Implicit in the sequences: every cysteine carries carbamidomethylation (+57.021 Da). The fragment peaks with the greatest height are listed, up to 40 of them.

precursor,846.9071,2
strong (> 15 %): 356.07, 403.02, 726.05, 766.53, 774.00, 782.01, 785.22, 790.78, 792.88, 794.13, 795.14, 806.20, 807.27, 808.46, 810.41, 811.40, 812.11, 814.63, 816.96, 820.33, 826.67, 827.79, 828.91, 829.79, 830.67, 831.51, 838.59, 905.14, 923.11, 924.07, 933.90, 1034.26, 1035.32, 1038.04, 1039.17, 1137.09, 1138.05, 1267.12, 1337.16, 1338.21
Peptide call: NQLAEVDEFEDKQK
Confidence: 0.99
Modified residues: none; Formula: C72H113N19O28; Monoisotopic mass: 1691.8002 Da; Intensity explained: 34%; Backbone bonds with an ion: 7 of 13; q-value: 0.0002; Precursor neutral mass: 1691.800 Da; Order not shown by the fragments: N1-Q2, A4-E5, F9-D11, K12-K14
Peak annotations:
356.07: b3
403.02: y3
726.05: y12++
794.13: y6
795.14: y6 13C
838.59: precursor-NH3++
923.11: y7
924.07: y7 13C
1038.04: y8
1039.17: y8 13C
1137.09: y9
1138.05: y9 13C
1337.16: y11
1338.21: y11 13C

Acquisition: Digest: trypsin. MS2 fragmentation method: CID. Fragment tolerance: 0.5 m/z.